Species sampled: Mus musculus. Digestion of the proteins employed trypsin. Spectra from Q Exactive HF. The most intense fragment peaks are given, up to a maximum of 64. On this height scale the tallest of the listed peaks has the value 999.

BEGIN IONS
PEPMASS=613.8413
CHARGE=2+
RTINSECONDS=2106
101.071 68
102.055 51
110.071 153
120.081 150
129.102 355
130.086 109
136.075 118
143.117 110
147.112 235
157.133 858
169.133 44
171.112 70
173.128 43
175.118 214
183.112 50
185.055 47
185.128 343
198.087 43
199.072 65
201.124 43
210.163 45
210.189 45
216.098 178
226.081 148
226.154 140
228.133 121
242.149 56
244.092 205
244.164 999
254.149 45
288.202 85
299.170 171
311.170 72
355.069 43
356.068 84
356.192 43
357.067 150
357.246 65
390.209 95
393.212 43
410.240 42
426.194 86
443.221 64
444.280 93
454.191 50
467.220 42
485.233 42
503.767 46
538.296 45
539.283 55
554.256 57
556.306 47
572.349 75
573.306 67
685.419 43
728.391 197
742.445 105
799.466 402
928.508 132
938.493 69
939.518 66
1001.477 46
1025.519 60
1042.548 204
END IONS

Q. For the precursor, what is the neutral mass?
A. The neutral mass is 1225.668 Da, from (m/z − 1.00728) × 2.

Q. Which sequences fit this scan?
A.
1) ALNEGGLQSIPK (0.99)

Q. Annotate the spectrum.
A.
101.071 → Imm-Q
102.055 → Imm-E
129.102 → y1-H2O
130.086 → y1-NH3
143.117 → internal-GL-CO
147.112 → y1
157.133 → a2
171.112 → internal-GL
173.128 → internal-SI-CO
183.112 → internal-SI-H2O
185.128 → b2
198.087 → internal-QS-H2O
201.124 → internal-SI
216.098 → internal-QS
226.081 → internal-NE-H2O
226.154 → y2-H2O
228.133 → internal-LN
242.149 → internal-LQ
244.092 → internal-NE
244.164 → y2
299.170 → b3
356.192 → internal-GGLQ
357.246 → y3
444.280 → y4
467.220 → b5-H2O
485.233 → b5
685.419 → y6
742.445 → y7
799.466 → y8
928.508 → y9
1025.519 → y10-NH3
1042.548 → y10